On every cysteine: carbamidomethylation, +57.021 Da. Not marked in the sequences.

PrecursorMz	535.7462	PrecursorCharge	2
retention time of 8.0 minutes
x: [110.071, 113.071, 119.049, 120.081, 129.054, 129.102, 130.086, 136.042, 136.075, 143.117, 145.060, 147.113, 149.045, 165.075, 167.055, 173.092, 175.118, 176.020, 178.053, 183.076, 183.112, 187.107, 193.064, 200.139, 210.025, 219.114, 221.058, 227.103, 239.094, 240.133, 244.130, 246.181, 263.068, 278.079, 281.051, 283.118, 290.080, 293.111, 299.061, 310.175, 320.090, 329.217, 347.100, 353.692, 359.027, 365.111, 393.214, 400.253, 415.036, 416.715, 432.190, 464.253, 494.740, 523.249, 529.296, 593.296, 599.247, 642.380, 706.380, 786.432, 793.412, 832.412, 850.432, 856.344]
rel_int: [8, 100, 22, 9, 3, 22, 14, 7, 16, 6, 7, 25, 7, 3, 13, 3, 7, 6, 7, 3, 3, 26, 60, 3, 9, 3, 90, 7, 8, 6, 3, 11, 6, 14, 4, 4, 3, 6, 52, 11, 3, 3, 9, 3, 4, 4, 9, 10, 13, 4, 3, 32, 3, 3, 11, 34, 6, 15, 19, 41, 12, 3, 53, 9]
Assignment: GM[+31.9898]GSLEAM[+15.9949]VK
Confidence: 0.85
Runners-up: something else [0.15]
Modifications: dioxidation on M2 and oxidation on M8
Share of listed intensity explained: 54%
Bonds covered: 8 of 9
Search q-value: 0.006
Species: Dictyostelium discoideum
Residues the ladder does not order: G1-M2
Fragment ions: 129.10 [y(1)-H2O], 130.09 [y(1)-NH3], 145.06 [int. GS], 147.11 [y(1)], 193.06 [a(2)], 221.06 [b(2)], 246.18 [y(2)], 278.08 [b(3)], 329.22 [y(3)-CH4SO], 347.10 [b(4)-H2O], 353.69 [y(6)^2], 365.11 [b(4)], 393.21 [y(3)], 400.25 [y(4)-CH4SO], 416.72 [y(8)-H2O^2], 464.25 [y(4)], 529.30 [y(5)-CH4SO], 593.30 [y(5)], 642.38 [y(6)-CH4SO], 706.38 [y(6)], 786.43 [y(8)-CH4SO], 793.41 [y(7)], 850.43 [y(8)]

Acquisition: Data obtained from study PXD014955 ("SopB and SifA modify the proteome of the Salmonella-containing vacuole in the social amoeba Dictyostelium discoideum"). Organisms in this study: Dictyostelium discoideum and Salmonella enterica subsp. enterica serovar Typhimurium str. 14028S. For digestion, trypsin was used. Instrument = Q Exactive; fragmentation = HCD.